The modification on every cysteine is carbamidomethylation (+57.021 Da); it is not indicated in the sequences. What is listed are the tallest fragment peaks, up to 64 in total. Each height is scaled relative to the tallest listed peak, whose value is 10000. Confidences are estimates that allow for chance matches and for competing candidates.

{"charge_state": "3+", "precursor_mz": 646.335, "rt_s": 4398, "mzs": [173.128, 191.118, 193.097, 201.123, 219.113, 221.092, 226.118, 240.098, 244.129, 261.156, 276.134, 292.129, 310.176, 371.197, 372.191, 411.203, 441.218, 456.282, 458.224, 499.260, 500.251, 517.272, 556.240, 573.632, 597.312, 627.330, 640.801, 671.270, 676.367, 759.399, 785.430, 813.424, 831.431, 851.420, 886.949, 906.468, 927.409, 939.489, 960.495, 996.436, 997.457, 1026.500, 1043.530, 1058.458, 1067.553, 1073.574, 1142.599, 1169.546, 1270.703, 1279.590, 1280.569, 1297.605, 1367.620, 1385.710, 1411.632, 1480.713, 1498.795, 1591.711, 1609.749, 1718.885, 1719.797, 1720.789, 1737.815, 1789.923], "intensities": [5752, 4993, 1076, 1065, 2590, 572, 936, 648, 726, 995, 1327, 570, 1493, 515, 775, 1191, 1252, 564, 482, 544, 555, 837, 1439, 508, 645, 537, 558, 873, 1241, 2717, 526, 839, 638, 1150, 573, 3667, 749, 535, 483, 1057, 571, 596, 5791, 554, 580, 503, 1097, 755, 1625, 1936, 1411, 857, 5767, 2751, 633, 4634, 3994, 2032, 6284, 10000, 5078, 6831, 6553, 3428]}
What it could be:
#1 FAGYIDKVHFLEQQNK 0.99
Chemical formula: C90H133N23O25 | Calculated mass: 1935.9843 Da | Matched intensity: 46% | Bond coverage: 12 of 15 | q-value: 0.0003
Fragment annotation:
261.16 y2+
517.27 y4+
759.40 y6+
906.47 y7+
1043.53 y8+
1142.60 y9+
1270.70 y10+
1385.71 y11+
1498.80 y12+
831.43 y13++
1718.89 y14+
573.63 y14+++
1789.92 y15+
597.31 y15+++
219.11 b2+
276.13 b3+
244.13 y2-NH3+
372.19 y3-NH3+
499.26 y4-H2O+
500.25 y4-NH3+
371.20 y6-H2O++
1026.50 y8-NH3+
627.33 y10-NH3++
851.42 y14-NH3++
886.95 b15-H2O++
191.12 a2+
193.10 int GY-CO
221.09 int GY
292.13 int AGY
456.28 int IDKV
Probable second peptide in the scan: SLQELSQRPLDDDMYK (3+), giving b2+ 201.12, y2+ 310.18, y3+ 441.22, b4+ 458.22, y4+ 556.24, y5+ 671.27, y8+ 996.44, y11+ 1367.62, y12+ 1480.71, y13+ 1609.75, y14+ 1737.82

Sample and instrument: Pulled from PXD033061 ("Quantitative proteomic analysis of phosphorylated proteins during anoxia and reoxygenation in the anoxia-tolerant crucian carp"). The sample was sourced from Carassius carassius. Conditions of this sample: material: brain; extract: phosphopeptides (TiO2 enrichment). Protein digestion was performed with trypsin. These spectra were measured on Q Exactive.